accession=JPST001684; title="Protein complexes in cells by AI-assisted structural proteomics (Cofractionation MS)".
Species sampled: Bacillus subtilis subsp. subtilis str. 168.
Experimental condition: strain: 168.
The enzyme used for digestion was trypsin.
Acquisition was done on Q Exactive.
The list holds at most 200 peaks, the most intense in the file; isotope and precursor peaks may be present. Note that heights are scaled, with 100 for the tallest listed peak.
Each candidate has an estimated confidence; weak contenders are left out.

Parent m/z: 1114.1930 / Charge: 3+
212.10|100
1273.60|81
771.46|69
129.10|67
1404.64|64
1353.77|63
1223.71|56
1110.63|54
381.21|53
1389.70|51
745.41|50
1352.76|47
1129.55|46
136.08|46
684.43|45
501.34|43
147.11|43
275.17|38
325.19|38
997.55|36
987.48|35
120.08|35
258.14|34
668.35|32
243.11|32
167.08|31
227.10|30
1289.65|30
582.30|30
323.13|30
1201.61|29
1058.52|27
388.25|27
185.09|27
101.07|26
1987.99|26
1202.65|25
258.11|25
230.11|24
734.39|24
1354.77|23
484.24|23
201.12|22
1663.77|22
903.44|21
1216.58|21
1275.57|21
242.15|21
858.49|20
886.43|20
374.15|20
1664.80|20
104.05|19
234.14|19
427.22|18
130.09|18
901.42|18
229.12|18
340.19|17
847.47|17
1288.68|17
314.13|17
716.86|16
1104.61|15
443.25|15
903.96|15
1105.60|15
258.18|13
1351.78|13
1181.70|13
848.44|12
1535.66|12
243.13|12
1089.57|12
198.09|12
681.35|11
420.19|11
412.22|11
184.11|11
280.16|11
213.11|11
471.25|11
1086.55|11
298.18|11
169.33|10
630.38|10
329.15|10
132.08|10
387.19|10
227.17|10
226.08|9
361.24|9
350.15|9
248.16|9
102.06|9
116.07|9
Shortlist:
  PSLGEIHLSAVQEAMNQMMGSAATSMSTVFSK (99%)
Calculated mass: 3339.5608 Da
Mass error: -1.1 ppm
Matched intensity: 43%
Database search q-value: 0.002
Organism: Bacillus subtilis
Neutral mass: 3339.557 Da
Order not fixed by the main ion series: P1-S2, G4-E5, I6-H7, S9-V11, Q12-E13, M15-N16, S25-M26, S27-V29
Peaks accounted for: int. SAA-18 (212.10), y13 (1273.60), y1-18 (129.10), y14 (1404.64), y3 (381.21), y11 (1129.55), y1 (147.11), y9 (987.48), Imm-F (120.08), int. SLG (258.14), y6 (668.35), b2-18 (167.08), y10 (1058.52), b2 (185.09), Imm-Q (101.07), int. SAA (230.11), b7 (734.39), b5 (484.24), y16 (1663.77), b17^2 (903.44), y12 (1216.58), y8 (886.43), int. MNQ (374.15), Imm-M (104.05), y2 (234.14), y1-17 (130.09), b8 (847.47), b14^2 (716.86), b11 (1104.61), y15 (1535.66), b13^2 (681.35), b3-18 (280.16), int. SAA-18 M+1 (213.11), b3 (298.18), int. QEA (329.15), int. SLGE (387.19), Imm-E (102.06)